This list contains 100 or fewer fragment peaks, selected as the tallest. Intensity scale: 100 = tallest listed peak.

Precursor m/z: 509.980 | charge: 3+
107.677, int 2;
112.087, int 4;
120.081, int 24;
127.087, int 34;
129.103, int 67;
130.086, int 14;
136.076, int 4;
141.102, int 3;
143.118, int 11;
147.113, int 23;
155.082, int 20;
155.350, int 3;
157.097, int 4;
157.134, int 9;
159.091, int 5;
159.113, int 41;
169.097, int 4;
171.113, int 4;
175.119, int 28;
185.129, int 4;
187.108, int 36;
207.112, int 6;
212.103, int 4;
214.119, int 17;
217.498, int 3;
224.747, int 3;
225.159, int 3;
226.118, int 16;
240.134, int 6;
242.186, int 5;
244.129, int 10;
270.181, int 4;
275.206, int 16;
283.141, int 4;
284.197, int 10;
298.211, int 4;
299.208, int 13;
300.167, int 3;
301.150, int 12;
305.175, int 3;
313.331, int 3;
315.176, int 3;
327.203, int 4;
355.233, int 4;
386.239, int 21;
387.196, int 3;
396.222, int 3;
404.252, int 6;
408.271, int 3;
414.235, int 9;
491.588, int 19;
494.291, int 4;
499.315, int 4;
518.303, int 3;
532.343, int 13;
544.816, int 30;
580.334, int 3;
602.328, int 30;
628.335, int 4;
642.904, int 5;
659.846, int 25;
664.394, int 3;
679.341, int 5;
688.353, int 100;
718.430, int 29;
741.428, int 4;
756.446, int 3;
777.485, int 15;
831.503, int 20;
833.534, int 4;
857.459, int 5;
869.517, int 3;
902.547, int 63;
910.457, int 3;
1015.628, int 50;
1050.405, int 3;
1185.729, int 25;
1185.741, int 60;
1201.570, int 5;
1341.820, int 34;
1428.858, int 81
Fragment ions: 129.103 -> y1-18, 130.086 -> y1-17, 143.118 -> int(GL-28), 147.113 -> y1, 157.097 -> int(GV), 157.134 -> int(LA-28), 159.091 -> imm W, 159.113 -> a2, 169.097 -> b2-18, 171.113 -> int(GL), 185.129 -> int(LA), 187.108 -> b2, 214.119 -> int(GVG), 226.118 -> b3-18, 244.129 -> b3, 270.181 -> int(VGL), 275.206 -> y2, 284.197 -> int(GLL), 298.211 -> int(LLA), 301.150 -> int(SGVG), 327.203 -> int(GVGL), 355.233 -> int(GLLA), 386.239 -> y3-18, 404.252 -> y3, 499.315 -> y8-18^2+, 532.343 -> y4, 642.904 -> y11^2+, 718.430 -> y5, 831.503 -> y6, 902.547 -> y7, 1015.628 -> y8, 1185.741 -> y10, 1341.820 -> y12, 1428.858 -> y13
ID: VSGVGLLALWKEKK
Match confidence: 0.99
Other candidates: n/a
Modified residues: none
Molecular formula: C72H122N18O18
Calculated monoisotopic mass: 1526.9184 Da
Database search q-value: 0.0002
Observed mass: 1526.918 Da
Order not fixed by the main ion series: G5-L6

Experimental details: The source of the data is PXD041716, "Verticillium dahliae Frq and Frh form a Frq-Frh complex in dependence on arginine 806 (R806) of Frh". Derived from Verticillium dahliae JR2. Digest: trypsin. Instrument used: Q Exactive HF. Multiply charged fragments may be listed at their singly charged m/z, since the data were charge-deconvoluted.